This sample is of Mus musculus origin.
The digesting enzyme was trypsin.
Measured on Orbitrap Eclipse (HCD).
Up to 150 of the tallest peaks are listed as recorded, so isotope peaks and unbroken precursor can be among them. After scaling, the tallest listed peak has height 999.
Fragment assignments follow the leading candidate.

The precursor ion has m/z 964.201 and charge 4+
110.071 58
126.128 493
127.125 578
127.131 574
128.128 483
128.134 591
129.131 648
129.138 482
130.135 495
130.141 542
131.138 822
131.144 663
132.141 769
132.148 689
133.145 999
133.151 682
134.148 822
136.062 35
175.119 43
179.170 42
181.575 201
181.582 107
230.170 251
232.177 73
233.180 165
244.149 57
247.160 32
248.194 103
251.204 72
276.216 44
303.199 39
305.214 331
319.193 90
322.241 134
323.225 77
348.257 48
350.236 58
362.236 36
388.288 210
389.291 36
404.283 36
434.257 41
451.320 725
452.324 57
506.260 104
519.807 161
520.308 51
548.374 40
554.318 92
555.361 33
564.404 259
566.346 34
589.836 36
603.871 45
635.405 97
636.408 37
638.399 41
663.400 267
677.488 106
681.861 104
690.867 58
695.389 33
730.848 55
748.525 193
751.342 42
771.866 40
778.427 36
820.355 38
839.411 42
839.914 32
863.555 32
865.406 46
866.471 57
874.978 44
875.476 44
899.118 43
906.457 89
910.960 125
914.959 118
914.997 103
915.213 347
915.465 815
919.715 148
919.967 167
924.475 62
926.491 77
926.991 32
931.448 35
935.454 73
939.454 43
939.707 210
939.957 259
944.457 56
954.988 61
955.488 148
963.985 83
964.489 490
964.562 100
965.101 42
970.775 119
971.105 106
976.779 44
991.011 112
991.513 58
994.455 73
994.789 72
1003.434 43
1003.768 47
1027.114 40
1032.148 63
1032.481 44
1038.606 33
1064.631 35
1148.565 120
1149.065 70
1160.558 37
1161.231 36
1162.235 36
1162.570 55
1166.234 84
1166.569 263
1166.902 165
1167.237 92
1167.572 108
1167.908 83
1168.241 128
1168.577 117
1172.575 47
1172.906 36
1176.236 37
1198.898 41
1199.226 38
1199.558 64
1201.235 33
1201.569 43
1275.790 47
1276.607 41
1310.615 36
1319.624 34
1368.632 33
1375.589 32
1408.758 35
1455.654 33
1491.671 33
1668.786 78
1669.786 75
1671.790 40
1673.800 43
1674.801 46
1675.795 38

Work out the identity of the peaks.
y1 +K[TMTpro]: 451.320
y2 +L: 564.404
y3 +L: 677.488
y4 +A: 748.525
y5 +D: 863.555
y7 +NS: 1064.631
y10 +SQE: 1408.758
y14++: 926.491
y15++ +E: 991.011
y18++ +AED: 1148.565
b1 +[TMTpro]-G: 362.236
b4 +K[TMTpro]ED: 1038.606
b4++: 519.807
b5-H3PO4++: 554.318
b6-H3PO4++: 589.836
b8-H3PO4++: 730.848
precursor-H3PO4++++: 939.707
intact tag: 305.214
tag reporter: 126.128
tag reporter: 127.125
tag reporter: 127.131
tag reporter: 128.128
tag reporter: 128.134
tag reporter: 129.131
tag reporter: 129.138
tag reporter: 130.135
tag reporter: 130.141
tag reporter: 131.138
tag reporter: 131.144
tag reporter: 132.141
tag reporter: 132.148
tag reporter: 133.145
tag reporter: 133.151
tag reporter: 134.148
y1 M+1: 452.324
b4++ M+1: 520.308
y14++ M+1: 926.991
precursor-H3PO4++++ M+1: 939.957
y15++ M+1: 991.513
y18++ M+1: 1149.065

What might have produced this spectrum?
[TMTpro]-GK[TMTpro]EDS[Phospho]AS[Phospho]DAEDESRAESQENSDALLK[TMTpro] - 98%

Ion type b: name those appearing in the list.
b1 and b4.